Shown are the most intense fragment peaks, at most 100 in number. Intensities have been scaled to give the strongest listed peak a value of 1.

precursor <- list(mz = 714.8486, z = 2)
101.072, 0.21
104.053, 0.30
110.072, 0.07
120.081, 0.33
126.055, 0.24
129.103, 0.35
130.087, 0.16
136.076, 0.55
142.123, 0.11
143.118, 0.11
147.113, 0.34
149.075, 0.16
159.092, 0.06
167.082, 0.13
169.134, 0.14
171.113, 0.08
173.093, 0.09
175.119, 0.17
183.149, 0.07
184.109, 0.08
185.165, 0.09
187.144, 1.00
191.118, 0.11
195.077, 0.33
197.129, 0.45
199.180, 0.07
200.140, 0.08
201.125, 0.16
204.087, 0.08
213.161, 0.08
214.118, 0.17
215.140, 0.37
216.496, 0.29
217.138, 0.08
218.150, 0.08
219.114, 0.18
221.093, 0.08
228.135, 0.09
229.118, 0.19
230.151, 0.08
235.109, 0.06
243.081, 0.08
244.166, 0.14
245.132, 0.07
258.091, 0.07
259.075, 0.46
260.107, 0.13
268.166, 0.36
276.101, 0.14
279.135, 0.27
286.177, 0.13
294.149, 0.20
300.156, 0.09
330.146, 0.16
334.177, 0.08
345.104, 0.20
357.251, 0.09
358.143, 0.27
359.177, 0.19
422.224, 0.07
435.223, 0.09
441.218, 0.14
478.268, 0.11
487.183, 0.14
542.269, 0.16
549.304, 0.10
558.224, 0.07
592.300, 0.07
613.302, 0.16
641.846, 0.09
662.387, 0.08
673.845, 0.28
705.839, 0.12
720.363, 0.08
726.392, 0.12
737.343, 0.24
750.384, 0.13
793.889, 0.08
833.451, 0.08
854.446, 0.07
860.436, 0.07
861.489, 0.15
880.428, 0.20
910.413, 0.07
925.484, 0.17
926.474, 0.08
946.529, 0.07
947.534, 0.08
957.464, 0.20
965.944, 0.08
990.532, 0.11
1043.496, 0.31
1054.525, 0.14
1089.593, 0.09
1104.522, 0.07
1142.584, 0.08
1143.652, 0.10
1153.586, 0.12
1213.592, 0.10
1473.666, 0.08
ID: QM[Oxidation]VEAQLATFM[Oxidation]K - very high, 99%
Error: +2.6 ppm
Intensity explained: 35%
Bonds covered: 10 of 11
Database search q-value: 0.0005
Protein match: Protein S100-A9 (S100a9, P31725)
Protein positions: 40-51
Observed mass: 1427.683 Da
Order not shown by the fragments: Q1-M2
Annotation: 101.072 a1, 104.053 imm. M, 120.081 imm. F, 129.103 y1-18, 130.087 y1-17, 147.113 y1, 230.151 y2-64, 258.091 b2-18, 259.075 b2-17, 268.166 int LAT-18, 276.101 b2, 286.177 int LAT, 294.149 y2, 300.156 int VEA, 358.143 b3-17, 441.218 y3, 478.268 y4-64, 487.183 b4-17, 542.269 y4, 549.304 y5-64, 558.224 b5-17, 613.302 y5, 662.387 y6-64, 705.839 prec-18^2, 726.392 y6, 854.446 y7, 861.489 y8-64, 925.484 y8, 990.532 y9-64, 1054.525 y9, 1089.593 y10-64, 1153.586 y10

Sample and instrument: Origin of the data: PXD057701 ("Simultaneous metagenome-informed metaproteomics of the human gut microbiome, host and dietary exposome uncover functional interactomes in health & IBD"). Organisms in this study: Homo sapiens and Mus musculus. Cleaved with trypsin. For these spectra the fragmentation method was HCD.